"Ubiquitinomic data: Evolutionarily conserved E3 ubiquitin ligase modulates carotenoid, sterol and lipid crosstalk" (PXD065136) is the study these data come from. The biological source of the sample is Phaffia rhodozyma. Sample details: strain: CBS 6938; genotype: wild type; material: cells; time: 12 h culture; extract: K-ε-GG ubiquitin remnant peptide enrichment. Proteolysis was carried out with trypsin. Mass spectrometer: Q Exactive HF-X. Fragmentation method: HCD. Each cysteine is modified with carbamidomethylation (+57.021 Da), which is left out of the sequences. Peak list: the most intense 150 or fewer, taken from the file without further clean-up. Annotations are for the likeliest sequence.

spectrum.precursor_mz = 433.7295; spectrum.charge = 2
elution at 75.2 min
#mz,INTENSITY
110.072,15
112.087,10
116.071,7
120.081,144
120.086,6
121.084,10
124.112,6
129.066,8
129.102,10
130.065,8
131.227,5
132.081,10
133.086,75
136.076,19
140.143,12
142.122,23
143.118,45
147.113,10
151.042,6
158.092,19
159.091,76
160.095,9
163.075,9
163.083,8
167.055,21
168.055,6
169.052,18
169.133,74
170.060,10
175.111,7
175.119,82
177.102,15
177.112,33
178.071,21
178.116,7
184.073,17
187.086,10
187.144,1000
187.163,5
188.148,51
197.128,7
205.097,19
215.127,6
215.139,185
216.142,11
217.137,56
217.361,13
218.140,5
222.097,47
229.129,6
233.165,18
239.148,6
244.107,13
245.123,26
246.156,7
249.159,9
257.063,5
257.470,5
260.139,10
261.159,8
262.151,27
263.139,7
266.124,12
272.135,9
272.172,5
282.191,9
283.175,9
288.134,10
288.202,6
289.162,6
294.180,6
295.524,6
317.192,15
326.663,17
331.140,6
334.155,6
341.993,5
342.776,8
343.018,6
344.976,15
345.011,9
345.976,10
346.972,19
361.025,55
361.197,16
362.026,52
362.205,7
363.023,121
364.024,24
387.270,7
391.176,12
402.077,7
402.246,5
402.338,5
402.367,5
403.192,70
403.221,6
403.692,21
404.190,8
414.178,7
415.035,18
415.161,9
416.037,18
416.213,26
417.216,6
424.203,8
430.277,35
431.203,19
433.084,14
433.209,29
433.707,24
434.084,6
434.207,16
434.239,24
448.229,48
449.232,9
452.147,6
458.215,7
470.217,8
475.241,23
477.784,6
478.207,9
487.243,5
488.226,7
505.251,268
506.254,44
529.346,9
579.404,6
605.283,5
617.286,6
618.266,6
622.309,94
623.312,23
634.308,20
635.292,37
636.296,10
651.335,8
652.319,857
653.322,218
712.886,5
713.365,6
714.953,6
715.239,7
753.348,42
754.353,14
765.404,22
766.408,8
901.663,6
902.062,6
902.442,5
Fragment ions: 175.119 -> y1+; 262.151 -> y2+; 448.229 -> y3+; 505.251 -> y4+; 652.319 -> y5+; 326.663 -> y5++; 765.404 -> y6+; 215.139 -> b2+; 362.205 -> b3+; 158.092 -> y1-NH3+; 245.123 -> y2-NH3+; 431.203 -> y3-NH3+; 487.243 -> y4-H2O+; 488.226 -> y4-NH3+; 634.308 -> y5-H2O+; 635.292 -> y5-NH3+; 197.128 -> b2-H2O+; 187.144 -> a2+; 177.102 -> internal-FG-CO; 205.097 -> internal-FG; 233.165 -> internal-LF-CO; 244.107 -> internal-GW; 261.159 -> internal-LF; 331.140 -> internal-GWS; 391.176 -> internal-FGW; 478.207 -> internal-FGWS; 112.087 -> imm(R-NH3); 120.081 -> imm(F); 159.091 -> imm(W); 121.084 -> imm(F) M+1; 160.095 -> imm(W) M+1; 188.148 -> a2+ M+1; 216.142 -> b2+ M+1; 449.232 -> y3+ M+1; 506.254 -> y4+ M+1; 636.296 -> y5-NH3+ M+1; 653.322 -> y5+ M+1; 766.408 -> y6+ M+1
Peptide call: TLFGWSR, very high, 99%
Modified residues: none; Monoisotopic mass: 865.4446 Da; Intensity explained: 65%; Species: Phaffia rhodozyma; Measured neutral mass: 865.444 Da; Order not fixed by the main ion series: none